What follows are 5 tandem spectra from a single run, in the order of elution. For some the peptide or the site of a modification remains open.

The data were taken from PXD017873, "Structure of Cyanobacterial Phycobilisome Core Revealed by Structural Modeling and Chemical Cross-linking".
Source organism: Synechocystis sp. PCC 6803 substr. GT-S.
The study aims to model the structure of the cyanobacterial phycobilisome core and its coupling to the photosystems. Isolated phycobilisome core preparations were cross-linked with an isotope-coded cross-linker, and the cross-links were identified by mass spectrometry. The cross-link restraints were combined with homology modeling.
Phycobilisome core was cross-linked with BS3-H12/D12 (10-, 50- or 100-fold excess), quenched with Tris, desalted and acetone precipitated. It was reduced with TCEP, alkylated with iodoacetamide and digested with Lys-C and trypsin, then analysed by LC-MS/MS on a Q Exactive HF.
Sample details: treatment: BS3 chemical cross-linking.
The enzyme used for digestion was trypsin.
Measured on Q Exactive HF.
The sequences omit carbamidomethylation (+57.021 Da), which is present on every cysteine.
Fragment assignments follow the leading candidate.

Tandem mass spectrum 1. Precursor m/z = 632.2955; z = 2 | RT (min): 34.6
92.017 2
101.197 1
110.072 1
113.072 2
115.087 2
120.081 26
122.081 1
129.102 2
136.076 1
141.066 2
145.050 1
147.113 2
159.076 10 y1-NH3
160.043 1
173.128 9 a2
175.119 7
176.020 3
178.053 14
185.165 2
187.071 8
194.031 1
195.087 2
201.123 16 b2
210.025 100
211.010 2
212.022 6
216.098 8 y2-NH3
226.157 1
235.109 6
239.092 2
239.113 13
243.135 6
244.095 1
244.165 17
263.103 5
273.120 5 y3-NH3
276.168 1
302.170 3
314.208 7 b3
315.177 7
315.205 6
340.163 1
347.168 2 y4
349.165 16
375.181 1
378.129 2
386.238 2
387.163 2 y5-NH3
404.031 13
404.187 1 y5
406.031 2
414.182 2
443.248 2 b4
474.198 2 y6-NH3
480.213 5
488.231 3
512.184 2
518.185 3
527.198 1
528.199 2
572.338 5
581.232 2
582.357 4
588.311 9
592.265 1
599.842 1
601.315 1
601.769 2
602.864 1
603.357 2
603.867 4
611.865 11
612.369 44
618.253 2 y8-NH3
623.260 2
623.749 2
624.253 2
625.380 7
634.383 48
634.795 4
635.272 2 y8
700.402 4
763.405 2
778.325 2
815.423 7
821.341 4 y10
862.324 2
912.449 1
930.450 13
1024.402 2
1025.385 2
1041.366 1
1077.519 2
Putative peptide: SLLEGEGSSGGGGR(cit), toss-up, 40%; alternatively none of these, toss-up, 60%

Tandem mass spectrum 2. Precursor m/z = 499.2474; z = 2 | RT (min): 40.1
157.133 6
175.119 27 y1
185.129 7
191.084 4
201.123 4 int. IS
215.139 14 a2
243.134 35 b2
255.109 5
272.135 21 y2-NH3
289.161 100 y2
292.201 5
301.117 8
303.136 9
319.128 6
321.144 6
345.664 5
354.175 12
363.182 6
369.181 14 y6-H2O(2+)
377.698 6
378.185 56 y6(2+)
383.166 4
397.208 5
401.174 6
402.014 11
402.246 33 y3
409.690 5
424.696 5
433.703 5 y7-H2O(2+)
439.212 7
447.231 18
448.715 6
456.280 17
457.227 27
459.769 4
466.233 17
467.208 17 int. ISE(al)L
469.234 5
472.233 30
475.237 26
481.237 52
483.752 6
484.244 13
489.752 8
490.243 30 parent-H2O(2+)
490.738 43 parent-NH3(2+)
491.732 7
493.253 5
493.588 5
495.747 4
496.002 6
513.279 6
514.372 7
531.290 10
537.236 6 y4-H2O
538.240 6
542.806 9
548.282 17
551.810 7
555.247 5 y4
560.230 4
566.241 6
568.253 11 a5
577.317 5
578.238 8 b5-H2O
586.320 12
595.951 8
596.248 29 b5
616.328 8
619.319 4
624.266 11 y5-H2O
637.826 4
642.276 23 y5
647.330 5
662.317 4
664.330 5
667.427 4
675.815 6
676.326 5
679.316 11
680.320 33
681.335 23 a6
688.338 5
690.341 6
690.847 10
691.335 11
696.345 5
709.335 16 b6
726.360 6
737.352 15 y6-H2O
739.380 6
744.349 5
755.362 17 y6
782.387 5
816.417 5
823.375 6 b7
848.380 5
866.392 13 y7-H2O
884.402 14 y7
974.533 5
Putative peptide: IEISELNR, carrying an aluminium ion in place of three protons (+23.958 Da) at an undetermined site, very likely, 90%

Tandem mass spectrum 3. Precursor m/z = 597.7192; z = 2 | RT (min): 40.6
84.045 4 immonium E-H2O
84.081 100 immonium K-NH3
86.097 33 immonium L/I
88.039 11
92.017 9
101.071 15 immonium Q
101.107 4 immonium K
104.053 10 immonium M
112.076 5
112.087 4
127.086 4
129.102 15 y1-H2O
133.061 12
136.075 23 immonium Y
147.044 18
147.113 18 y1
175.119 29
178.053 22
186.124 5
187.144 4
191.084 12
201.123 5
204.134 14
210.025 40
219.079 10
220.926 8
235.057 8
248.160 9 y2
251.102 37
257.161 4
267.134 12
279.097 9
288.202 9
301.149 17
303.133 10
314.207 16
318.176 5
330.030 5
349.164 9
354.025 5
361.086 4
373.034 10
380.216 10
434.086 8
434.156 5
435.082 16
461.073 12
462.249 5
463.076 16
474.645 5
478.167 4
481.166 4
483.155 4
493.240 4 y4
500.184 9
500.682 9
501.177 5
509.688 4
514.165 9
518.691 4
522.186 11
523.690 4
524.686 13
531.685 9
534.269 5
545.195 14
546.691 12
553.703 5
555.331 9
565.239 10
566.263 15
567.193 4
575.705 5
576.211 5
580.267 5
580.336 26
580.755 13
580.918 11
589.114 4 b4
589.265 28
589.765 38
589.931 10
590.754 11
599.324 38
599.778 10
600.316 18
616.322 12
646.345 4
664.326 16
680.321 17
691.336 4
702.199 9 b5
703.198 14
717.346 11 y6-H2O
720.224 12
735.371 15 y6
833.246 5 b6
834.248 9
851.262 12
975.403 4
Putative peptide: DYQELMNTK, carrying an iron(III) ion in place of three protons (+52.911 Da) at an undetermined site, toss-up, 40%; alternatively none of these, toss-up, 60%

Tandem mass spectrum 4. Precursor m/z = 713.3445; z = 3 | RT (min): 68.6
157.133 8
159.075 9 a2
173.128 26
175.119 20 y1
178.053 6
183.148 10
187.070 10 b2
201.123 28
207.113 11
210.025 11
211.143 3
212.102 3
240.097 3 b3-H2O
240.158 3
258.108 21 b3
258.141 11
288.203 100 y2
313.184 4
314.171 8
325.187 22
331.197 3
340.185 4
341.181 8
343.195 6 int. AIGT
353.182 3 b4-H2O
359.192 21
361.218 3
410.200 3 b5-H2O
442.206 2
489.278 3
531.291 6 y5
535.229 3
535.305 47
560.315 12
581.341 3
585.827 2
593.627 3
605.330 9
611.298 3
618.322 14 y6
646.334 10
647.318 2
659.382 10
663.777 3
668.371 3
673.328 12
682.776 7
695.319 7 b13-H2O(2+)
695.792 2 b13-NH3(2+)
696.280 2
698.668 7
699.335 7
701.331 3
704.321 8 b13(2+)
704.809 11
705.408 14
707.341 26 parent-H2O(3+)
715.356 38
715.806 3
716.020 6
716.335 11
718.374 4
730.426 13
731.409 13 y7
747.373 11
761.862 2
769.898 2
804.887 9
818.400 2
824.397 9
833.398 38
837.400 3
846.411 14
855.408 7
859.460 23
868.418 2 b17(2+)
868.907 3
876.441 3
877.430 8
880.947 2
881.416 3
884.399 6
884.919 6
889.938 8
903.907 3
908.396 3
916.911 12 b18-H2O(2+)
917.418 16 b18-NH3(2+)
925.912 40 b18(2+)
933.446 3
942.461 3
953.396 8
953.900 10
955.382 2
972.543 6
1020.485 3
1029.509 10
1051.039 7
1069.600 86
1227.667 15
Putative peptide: EGAIGTVQHLTFDLSAGDLR with a calcium ion in place of two protons (+37.947 Da); the site is not settled, toss-up, 40%; alternatively none of these, toss-up, 60%

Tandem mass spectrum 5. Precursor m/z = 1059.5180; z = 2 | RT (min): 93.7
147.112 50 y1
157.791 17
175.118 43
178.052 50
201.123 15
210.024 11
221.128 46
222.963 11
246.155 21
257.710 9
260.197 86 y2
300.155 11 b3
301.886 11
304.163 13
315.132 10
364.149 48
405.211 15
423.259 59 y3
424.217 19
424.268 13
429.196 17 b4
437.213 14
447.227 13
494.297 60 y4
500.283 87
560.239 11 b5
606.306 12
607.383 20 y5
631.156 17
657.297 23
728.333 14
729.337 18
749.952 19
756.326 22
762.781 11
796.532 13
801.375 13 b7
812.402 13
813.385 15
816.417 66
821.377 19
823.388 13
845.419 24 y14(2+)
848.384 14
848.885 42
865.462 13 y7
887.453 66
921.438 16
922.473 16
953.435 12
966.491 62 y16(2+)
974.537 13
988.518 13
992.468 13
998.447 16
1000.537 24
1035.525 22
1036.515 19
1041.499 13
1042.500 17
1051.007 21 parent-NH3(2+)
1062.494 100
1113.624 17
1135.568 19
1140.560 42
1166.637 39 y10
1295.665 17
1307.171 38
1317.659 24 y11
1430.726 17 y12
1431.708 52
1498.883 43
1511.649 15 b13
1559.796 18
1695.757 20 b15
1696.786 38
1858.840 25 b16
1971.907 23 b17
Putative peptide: ADLEMQIESLTEELAYLK with a sodium ion in place of a proton (+21.982 Da) (unlocalised), very likely, 90%
Protein match: Keratin, type I cytoskeletal 10 (KRT10, P13645); Protein's organism: Homo sapiens